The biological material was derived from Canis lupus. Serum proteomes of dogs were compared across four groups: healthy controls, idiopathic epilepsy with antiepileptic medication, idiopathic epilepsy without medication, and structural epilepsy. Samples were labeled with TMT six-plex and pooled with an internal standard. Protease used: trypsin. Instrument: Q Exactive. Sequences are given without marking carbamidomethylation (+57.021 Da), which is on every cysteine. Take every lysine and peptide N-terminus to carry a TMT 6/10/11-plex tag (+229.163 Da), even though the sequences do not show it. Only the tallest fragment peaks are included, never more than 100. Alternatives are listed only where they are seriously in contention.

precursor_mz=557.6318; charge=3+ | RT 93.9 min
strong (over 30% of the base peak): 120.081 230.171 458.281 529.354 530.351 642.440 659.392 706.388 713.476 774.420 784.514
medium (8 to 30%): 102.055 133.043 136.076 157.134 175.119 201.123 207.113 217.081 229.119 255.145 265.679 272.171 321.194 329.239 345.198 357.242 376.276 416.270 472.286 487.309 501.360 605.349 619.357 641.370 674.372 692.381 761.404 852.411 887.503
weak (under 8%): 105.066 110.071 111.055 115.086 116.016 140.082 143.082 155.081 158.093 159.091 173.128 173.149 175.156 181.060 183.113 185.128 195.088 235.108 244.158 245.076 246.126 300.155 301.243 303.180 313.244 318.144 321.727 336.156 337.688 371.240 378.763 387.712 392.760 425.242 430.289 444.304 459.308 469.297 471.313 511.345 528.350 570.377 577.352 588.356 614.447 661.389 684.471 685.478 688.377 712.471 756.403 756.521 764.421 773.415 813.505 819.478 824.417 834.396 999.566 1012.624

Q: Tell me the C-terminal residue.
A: The residue is arginine (R).

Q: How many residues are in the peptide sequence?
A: Residues: 12.

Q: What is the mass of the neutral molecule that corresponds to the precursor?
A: 1669.874 Da [(m/z − 1.00728) × 3].

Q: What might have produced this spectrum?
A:
* DLFSCISFTVPR (firm)

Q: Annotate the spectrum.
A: 120.081 immonium F; 133.043 immonium C(cam); 158.093 y1-17; 175.119 y1; 230.171 cleaved tag; 255.145 y2-17; 272.171 y2; 318.144 int SFT-18; 336.156 int SFT; 345.198 b1; 371.240 y3; 430.289 a2; 458.281 b2; 472.286 y4; 577.352 a3; 605.349 b3; 619.357 y5; 674.372 b4-18; 688.377 y6-18; 692.381 b4; 706.388 y6; 819.478 y7; 824.417 a5; 834.396 b5-18; 852.411 b5

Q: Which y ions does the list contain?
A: y1, y2, y3, y4, y5, y6 and y7.

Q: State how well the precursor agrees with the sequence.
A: The deviation from the calculated m/z of 557.6306 is +2.1 ppm.

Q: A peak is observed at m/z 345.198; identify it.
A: Assignment for m/z 345.198: b1, i.e. the first residue (D), charge 1+.

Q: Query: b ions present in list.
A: b1, b2, b3, b4 and b5.